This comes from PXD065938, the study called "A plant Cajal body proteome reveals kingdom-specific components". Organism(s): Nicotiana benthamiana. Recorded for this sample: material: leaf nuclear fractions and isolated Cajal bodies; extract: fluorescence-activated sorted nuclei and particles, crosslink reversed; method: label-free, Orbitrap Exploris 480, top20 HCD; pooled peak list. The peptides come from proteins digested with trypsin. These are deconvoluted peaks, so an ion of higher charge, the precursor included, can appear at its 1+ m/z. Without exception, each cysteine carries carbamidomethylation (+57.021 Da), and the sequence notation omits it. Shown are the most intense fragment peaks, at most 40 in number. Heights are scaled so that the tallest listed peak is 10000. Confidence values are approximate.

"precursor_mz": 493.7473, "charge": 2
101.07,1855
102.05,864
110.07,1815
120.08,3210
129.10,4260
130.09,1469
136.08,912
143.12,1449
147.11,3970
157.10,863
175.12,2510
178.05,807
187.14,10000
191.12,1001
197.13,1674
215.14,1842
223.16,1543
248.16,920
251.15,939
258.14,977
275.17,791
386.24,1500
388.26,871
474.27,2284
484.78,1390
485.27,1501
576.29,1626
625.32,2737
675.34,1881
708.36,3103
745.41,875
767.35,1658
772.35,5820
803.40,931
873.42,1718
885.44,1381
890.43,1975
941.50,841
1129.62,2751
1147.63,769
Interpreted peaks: 147.11 is y1+ +K | 248.16 is y2+ +T | 625.32 is y5+ +YDV | 772.35 is y6+ +M[+15.9949] | 885.44 is y7+ +L | 215.14 is b2+ +TL | 129.10 is y1-H2O+ | 130.09 is y1-NH3+ | 708.36 is y6-CH4SO+ | 197.13 is b2-H2O+ | 187.14 is a2+ | 136.08 is imm(Y)
Candidates, best first: {"TLM[+15.9949]YDVTK": "very strong, 99%"}
Mods: oxidation on M3; Theoretical neutral mass: 985.4790 Da; Precursor error: +1.0 ppm; Intensity explained: 48%; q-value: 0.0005; Stretches of unproven order: Y4-V6